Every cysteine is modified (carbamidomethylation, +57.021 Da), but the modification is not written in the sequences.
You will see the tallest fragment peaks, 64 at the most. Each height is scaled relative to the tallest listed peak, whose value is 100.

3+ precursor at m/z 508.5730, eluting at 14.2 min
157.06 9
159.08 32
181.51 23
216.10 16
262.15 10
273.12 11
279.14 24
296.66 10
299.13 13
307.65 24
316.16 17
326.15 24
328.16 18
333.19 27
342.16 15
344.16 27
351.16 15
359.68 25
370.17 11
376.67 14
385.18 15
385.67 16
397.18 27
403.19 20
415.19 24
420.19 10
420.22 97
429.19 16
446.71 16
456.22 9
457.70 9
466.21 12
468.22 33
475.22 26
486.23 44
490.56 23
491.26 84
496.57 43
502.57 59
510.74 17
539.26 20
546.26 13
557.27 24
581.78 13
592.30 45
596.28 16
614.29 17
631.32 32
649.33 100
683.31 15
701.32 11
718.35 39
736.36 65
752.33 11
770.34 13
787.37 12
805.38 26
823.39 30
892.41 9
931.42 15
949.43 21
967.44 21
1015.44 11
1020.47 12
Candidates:
* TGGGAAAAGSSSGTASASR (99%)
Theoretical neutral mass: 1522.6972 Da
Bond coverage: 16 of 18
Protein: dual-specificity kinase (CHLRE_02g146500v5, A0A2K3E3Q1)
Organism: Chlamydomonas reinhardtii
Observed mass: 1522.697 Da
Stretches of unproven order: T1-G2, S18-R19
Fragment matches: y2 at 262.15, y3 at 333.19, y4 at 420.22, y5 at 491.26, y6 at 592.30, y6^2 at 296.66, y7 at 649.33, y8 at 736.36, y9 at 823.39, y11 at 967.44, b2 at 159.08, b3 at 216.10, b4 at 273.12, b5 at 344.16, b6 at 415.19, b7 at 486.23, b8 at 557.27, b9 at 614.29, b10 at 701.32, y3-17 at 316.16, y4-17 at 403.19, y7-18 at 631.32, y8-18 at 718.35, y8-18^2 at 359.68, y9-18 at 805.38, y10-18 at 892.41, y10-18^2 at 446.71, y11-18 at 949.43, y11-18^2 at 475.22, y12-18 at 1020.47, y12-18^2 at 510.74, y13-18^2 at 546.26, y14-18^2 at 581.78, b5-18 at 326.15, b6-18 at 397.18, b7-18 at 468.22, b8-18 at 539.26, b9-18 at 596.28, b11-18 at 770.34, b14-18 at 1015.44, precursor-18^3 at 502.57

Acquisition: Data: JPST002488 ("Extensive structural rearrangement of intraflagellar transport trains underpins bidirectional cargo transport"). The sample was obtained from Chlamydomonas reinhardtii. Sample details: strain: CC-4422 (dhc1b-3, mt+); genotype: dhc1b-3 temperature-sensitive dynein-2 heavy chain mutant; material: cilia; treatment: 34 °C for 10 hours, in situ DSSO cross-linking; medium: Tris-acetate-phosphate (TAP); extract: DSSO cross-linked peptides, size exclusion chromatography fraction; fraction: SEC B12. Peptides were generated by digestion with trypsin. The spectra were recorded on Orbitrap Eclipse.